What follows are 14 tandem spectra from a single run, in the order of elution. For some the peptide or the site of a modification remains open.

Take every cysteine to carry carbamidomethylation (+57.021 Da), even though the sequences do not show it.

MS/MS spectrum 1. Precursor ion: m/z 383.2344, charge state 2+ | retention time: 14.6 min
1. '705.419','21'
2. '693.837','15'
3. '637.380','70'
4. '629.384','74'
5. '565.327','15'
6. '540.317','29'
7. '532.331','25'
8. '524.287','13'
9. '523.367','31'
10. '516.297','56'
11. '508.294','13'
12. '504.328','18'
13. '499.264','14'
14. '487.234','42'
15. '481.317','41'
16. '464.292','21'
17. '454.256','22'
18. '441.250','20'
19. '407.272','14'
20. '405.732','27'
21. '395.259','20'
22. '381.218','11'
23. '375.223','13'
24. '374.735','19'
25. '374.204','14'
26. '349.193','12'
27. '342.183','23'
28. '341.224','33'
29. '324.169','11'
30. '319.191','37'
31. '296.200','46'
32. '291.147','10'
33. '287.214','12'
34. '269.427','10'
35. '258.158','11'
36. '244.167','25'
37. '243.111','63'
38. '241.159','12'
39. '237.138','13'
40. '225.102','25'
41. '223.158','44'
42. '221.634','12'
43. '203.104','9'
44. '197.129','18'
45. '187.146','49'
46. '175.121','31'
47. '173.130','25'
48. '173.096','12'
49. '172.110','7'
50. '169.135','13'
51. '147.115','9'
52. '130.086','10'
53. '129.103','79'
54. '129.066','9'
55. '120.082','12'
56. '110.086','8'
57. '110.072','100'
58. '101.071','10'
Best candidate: unknown
Precursor neutral mass: 764.454 Da

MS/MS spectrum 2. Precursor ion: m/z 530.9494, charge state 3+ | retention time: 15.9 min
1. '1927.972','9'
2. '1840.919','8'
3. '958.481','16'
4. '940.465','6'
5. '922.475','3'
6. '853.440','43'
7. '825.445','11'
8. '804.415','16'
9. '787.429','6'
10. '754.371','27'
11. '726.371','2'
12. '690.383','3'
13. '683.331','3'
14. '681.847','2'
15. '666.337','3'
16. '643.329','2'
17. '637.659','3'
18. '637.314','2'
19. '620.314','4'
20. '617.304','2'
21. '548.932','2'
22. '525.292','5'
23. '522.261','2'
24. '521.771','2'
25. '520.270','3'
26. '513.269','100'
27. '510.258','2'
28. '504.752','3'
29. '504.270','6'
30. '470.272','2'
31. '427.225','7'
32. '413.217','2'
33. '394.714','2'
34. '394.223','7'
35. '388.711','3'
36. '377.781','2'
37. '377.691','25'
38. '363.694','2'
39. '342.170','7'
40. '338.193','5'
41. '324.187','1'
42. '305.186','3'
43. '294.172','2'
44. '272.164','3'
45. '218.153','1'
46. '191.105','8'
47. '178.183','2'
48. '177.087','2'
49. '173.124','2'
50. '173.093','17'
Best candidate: RPLHGNEPGALSQSK - 60%
Precursor neutral mass: 1589.826 Da
Matched peaks: 173.093 = y3-NH3++, 272.164 = b5-H2O++, 338.193 = b6++, 394.223 = y8++, 690.383 = y7+, 787.429 = y8+, 804.415 = b7+, 940.465 = b9-H2O+, 958.481 = b9+

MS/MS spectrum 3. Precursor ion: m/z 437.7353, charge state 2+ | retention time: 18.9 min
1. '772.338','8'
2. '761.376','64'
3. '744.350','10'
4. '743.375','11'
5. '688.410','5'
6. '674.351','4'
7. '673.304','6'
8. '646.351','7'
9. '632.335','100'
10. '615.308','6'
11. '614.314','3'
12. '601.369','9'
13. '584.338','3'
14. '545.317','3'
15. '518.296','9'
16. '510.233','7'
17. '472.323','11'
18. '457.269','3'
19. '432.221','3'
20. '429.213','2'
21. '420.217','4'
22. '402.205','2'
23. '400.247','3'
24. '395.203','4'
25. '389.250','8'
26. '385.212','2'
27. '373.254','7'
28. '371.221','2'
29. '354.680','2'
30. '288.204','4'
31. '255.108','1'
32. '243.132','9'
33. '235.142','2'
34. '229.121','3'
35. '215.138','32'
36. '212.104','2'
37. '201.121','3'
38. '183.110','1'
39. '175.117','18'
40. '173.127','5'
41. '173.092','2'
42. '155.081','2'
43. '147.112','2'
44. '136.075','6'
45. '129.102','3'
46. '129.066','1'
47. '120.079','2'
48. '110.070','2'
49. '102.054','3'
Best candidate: LENETLR - 95%
Monoisotopic mass: 873.4556 Da
Explained intensity: 68%
Precursor neutral mass: 873.456 Da
Residues whose order the peaks leave open: none
Matched peaks: 102.054 = imm(E), 175.117 = y1+, 215.138 = a2+, 243.132 = b2+, 288.204 = y2+, 389.250 = y3+, 518.296 = y4+, 614.314 = y5-H2O+, 615.308 = y5-NH3+, 632.335 = y5+, 743.375 = y6-H2O+, 744.350 = y6-NH3+, 761.376 = y6+

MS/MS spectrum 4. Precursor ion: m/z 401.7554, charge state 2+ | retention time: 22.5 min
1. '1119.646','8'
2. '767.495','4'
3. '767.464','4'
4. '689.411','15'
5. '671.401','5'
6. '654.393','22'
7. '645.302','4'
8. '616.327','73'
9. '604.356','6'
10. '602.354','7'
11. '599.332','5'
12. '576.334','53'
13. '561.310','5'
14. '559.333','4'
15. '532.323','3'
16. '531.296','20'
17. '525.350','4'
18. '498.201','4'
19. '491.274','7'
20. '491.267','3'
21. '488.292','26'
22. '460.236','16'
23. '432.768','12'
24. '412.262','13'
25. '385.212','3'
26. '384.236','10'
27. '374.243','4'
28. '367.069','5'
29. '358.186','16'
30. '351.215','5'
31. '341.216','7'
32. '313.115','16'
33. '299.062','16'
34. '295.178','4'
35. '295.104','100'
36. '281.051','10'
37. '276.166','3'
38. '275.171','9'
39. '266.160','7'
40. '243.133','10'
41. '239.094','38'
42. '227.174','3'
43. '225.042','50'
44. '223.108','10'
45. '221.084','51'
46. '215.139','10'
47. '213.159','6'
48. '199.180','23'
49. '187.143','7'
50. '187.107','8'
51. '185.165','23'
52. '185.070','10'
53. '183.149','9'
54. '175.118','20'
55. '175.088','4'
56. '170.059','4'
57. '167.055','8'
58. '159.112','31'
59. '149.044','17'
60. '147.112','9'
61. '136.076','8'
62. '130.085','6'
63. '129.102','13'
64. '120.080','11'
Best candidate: LLTTVGAK - 90%
Monoisotopic mass: 801.4960 Da
Explained intensity: 15%
Precursor neutral mass: 801.496 Da
Residues whose order the peaks leave open: G6-A7
Matched peaks: 129.102 = y1-H2O+, 130.085 = y1-NH3+, 147.112 = y1+, 199.180 = a2+, 227.174 = b2+, 275.171 = y3+, 374.243 = y4+, 576.334 = y6+, 671.401 = y7-H2O+, 689.411 = y7+

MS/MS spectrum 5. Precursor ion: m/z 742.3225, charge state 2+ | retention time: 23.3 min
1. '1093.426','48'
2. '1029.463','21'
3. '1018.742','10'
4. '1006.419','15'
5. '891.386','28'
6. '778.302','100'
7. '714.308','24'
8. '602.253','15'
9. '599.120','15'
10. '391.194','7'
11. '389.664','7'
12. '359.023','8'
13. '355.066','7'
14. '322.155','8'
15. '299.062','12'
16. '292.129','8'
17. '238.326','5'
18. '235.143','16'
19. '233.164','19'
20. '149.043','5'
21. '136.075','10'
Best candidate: VYQSDLPEDDM[+15.9949]R - 90%
Monoisotopic mass: 1482.6297 Da
Explained intensity: 77%
Precursor neutral mass: 1482.630 Da
Residues whose order the peaks leave open: V1-Q3, P7-D10, M11-R12
Matched peaks: 136.075 = imm(Y), 235.143 = a2+, 292.129 = int(YQ), 322.155 = y2+, 391.194 = b3+, 602.253 = y10-H2O++, 714.308 = y6-CH4SO+, 778.302 = y6+, 891.386 = y7+, 1006.419 = y8+, 1029.463 = b9-H2O+, 1093.426 = y9+

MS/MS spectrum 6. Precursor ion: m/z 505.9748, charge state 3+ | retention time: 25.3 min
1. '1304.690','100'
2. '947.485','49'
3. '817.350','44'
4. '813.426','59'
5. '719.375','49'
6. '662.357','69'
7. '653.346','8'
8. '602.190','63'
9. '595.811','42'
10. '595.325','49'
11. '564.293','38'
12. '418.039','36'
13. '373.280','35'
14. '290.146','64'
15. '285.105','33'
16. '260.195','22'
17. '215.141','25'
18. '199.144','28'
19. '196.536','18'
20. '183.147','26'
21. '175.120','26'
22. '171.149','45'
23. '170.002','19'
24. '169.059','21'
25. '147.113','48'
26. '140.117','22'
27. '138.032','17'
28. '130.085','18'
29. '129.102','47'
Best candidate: no reliable match
Precursor neutral mass: 1514.903 Da

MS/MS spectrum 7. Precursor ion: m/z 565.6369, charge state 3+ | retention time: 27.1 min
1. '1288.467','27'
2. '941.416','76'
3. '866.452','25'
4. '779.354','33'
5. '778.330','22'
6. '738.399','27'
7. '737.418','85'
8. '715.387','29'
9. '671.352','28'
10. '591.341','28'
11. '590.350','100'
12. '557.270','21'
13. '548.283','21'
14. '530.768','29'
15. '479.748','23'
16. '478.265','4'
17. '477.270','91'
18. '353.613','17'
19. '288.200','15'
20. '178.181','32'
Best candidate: KKDEITNEFITQTK - 90%
Monoisotopic mass: 1693.8887 Da
Explained intensity: 48%
Precursor neutral mass: 1693.889 Da
Residues whose order the peaks leave open: K1-T6, T11-K14
Matched peaks: 477.270 = y4+, 479.748 = b8++, 590.350 = y5+, 715.387 = b6+, 737.418 = y6+, 866.452 = y7+

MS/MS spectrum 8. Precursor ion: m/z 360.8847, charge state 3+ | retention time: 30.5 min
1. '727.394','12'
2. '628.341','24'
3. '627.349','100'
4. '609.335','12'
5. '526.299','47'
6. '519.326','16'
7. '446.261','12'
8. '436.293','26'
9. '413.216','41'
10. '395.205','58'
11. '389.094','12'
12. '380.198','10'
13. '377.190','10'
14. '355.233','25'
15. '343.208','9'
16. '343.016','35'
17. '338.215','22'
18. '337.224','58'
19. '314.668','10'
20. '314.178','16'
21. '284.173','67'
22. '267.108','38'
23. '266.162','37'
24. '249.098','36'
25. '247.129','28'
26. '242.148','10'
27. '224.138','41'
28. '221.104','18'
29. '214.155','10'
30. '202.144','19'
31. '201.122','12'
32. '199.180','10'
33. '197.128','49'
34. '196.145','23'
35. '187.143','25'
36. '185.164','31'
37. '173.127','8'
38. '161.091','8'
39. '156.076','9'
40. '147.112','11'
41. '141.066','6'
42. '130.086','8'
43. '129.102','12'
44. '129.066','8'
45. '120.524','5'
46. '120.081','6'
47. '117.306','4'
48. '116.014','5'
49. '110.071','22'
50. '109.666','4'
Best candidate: QLLVTIEHK - 99%
Monoisotopic mass: 1079.6339 Da
Explained intensity: 62%
Precursor neutral mass: 1079.632 Da
Residues whose order the peaks leave open: Q1-L2
Matched peaks: 110.071 = imm(H), 129.102 = y1-H2O+, 130.086 = y1-NH3+, 147.112 = y1+, 173.127 = int(VT-CO), 201.122 = int(VT), 214.155 = a2+, 224.138 = b2-H2O+, 242.148 = b2+, 249.098 = int(EH-H2O), 266.162 = y2-H2O+, 267.108 = int(EH), 284.173 = y2+, 314.178 = y5++, 337.224 = b3-H2O+, 355.233 = b3+, 395.205 = y3-H2O+, 413.216 = y3+, 436.293 = b4-H2O+, 526.299 = y4+, 609.335 = y5-H2O+, 627.349 = y5+

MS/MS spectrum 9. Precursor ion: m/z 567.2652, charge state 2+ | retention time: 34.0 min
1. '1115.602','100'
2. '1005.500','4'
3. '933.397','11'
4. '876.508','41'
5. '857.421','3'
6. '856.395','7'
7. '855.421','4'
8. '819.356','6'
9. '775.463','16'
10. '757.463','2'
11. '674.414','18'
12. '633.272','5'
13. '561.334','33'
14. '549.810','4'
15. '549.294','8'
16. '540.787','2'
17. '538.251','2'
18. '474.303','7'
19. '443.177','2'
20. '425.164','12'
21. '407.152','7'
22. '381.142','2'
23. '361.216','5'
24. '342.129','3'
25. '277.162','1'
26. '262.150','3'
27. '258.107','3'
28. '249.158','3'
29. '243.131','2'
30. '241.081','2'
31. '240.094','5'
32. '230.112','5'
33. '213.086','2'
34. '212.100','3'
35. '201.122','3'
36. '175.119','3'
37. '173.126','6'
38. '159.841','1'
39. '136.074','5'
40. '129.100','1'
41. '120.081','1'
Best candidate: SLNWEEAER - 90%
Monoisotopic mass: 1132.5149 Da
Explained intensity: 10%
Precursor neutral mass: 1132.516 Da
Residues whose order the peaks leave open: S1-L2, E5-E8
Matched peaks: 173.126 = a2+, 175.119 = y1+, 201.122 = b2+, 633.272 = y5+, 819.356 = y6+, 933.397 = y7+
Likely co-fragmented peptide: QETTLSLVSR (2+, m/z 567.31): 258.107 = b2+, 262.150 = y2+, 361.216 = y3+, 474.303 = y4+, 561.334 = y5+, 674.414 = y6+, 775.463 = y7+, 876.508 = y8+

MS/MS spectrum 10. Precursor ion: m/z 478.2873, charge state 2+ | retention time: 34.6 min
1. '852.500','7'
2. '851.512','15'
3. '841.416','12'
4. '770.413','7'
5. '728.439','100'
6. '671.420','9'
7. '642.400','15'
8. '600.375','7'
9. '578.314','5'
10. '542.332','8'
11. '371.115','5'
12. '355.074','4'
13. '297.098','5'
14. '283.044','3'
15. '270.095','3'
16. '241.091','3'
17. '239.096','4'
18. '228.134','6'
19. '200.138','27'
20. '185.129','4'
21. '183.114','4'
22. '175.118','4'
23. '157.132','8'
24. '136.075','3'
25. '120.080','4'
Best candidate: NLGAQALIR - 95%
Monoisotopic mass: 954.5611 Da
Explained intensity: 61%
Precursor neutral mass: 954.560 Da
Residues whose order the peaks leave open: N1-L2, Q5-I8
Matched peaks: 157.132 = int(AL-CO), 175.118 = y1+, 185.129 = int(AL), 200.138 = a2+, 228.134 = b2+, 600.375 = y5+, 671.420 = y6+, 728.439 = y7+

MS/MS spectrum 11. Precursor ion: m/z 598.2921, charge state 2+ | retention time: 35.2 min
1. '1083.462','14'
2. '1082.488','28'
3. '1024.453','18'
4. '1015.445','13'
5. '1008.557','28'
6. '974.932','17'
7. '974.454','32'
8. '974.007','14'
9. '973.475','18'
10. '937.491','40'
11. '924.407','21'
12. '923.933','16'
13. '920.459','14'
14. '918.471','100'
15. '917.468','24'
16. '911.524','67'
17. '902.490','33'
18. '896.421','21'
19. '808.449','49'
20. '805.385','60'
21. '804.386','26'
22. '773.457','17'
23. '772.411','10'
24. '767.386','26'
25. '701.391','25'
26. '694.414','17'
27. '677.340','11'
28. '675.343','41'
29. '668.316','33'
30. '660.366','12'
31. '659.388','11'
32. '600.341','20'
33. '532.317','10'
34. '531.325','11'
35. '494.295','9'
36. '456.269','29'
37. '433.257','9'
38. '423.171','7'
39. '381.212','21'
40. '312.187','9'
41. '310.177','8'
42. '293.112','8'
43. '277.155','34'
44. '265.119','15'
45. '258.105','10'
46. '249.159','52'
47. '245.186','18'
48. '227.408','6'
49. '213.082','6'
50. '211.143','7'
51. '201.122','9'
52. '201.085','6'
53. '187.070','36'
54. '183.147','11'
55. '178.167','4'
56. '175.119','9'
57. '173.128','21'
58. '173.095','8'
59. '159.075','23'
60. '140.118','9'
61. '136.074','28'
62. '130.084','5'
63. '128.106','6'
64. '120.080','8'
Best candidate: LGEEVCAYVR - 90%
Monoisotopic mass: 1194.5703 Da
Explained intensity: 11%
Precursor neutral mass: 1194.570 Da
Residues whose order the peaks leave open: G2-E3, C6-V9
Matched peaks: 136.074 = imm(Y), 175.119 = y1+, 668.316 = y5+, 767.386 = y6+, 896.421 = y7+, 1082.488 = y9+
Likely co-fragmented peptide: DAAENSLIAYK (2+, m/z 597.80): 187.070 = b2+, 258.105 = b3+, 310.177 = y2+, 381.212 = y3+, 494.295 = y4+, 694.414 = y6+, 808.449 = y7+, 937.491 = y8+

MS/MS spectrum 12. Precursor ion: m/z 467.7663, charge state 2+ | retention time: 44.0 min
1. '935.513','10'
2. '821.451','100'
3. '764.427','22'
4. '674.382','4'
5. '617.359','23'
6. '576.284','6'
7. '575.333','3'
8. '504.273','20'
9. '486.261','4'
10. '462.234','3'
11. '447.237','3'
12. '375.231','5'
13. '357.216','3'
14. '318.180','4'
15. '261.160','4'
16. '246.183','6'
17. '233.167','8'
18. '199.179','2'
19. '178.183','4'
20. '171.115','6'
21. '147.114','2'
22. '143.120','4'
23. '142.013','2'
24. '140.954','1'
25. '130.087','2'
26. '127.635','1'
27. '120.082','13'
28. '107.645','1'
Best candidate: LFADLEVK - 70%
Precursor neutral mass: 933.518 Da
Matched peaks: 120.082 = imm(F), 130.087 = y1-NH3+, 147.114 = y1+, 233.167 = a2+, 246.183 = y2+, 261.160 = b2+, 357.216 = y3-H2O+, 375.231 = y3+, 674.382 = y6+, 821.451 = y7+

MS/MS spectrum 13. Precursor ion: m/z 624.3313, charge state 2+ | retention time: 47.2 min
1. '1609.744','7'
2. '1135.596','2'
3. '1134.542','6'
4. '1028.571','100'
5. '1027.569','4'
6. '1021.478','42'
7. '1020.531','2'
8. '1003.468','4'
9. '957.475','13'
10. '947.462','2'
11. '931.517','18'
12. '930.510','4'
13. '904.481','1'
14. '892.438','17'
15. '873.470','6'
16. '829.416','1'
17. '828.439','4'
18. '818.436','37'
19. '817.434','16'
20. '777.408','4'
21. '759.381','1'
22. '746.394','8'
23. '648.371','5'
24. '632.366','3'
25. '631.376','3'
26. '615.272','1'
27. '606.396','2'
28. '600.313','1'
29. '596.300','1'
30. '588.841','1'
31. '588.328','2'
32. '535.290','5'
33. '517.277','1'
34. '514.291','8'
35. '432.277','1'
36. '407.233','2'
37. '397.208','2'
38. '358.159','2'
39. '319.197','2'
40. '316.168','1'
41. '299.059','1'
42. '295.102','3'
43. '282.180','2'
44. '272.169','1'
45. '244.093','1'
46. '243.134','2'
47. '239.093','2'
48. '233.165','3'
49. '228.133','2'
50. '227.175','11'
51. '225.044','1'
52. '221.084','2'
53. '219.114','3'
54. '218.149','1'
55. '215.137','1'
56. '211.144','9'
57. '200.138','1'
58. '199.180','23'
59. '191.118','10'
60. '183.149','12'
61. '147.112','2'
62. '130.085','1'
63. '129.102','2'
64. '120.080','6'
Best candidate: LLEDELQM[+15.9949]IK - 99%
Monoisotopic mass: 1246.6479 Da
Explained intensity: 28%
Precursor neutral mass: 1246.648 Da
Residues whose order the peaks leave open: M8-I9
Matched peaks: 129.102 = y1-H2O+, 130.085 = y1-NH3+, 147.112 = y1+, 199.180 = a2+, 227.175 = b2+, 358.159 = int(LED), 407.233 = y3+, 517.277 = y4-H2O+, 535.290 = y4+, 648.371 = y5+, 777.408 = y6+, 828.439 = y7-CH4SO+, 892.438 = y7+, 1003.468 = y8-H2O+, 1021.478 = y8+
Likely co-fragmented peptide: AFPLADAQLTAK (2+, m/z 623.35): 218.149 = y2+, 219.114 = b2+, 319.197 = y3+, 432.277 = y4+, 631.376 = y6+, 817.434 = y8+, 1027.569 = y10+

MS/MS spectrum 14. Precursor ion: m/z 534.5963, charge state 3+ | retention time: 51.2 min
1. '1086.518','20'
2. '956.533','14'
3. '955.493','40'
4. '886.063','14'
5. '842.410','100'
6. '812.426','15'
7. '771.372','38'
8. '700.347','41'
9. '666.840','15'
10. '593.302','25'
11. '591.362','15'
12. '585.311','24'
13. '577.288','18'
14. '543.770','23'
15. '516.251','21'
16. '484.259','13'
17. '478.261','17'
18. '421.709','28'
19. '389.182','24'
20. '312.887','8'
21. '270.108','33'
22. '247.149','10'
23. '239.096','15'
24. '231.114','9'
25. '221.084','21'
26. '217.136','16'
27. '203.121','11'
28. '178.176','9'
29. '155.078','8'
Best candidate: GPDFVMLAADTTHAR - 99%
Monoisotopic mass: 1600.7668 Da
Explained intensity: 72%
Precursor neutral mass: 1600.767 Da
Residues whose order the peaks leave open: G1-P2, T12-R15
Matched peaks: 155.078 = b2+, 203.121 = int(VM-CO), 231.114 = int(VM), 270.108 = b3+, 421.709 = y8++, 478.261 = y9++, 484.259 = y4+, 516.251 = b5+, 543.770 = y10++, 585.311 = y5+, 593.302 = y11++, 666.840 = y12++, 700.347 = y6+, 771.372 = y7+, 842.410 = y8+, 955.493 = y9+, 1086.518 = y10+

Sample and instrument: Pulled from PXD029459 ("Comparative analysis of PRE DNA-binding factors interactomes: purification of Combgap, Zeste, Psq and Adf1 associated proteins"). Organism of origin: Drosophila melanogaster. Sample conditions: strain: S2 cells; material: nuclear extract; extract: immunoprecipitation eluate. Digest: trypsin. The mass spectrometer was Orbitrap Fusion Lumos.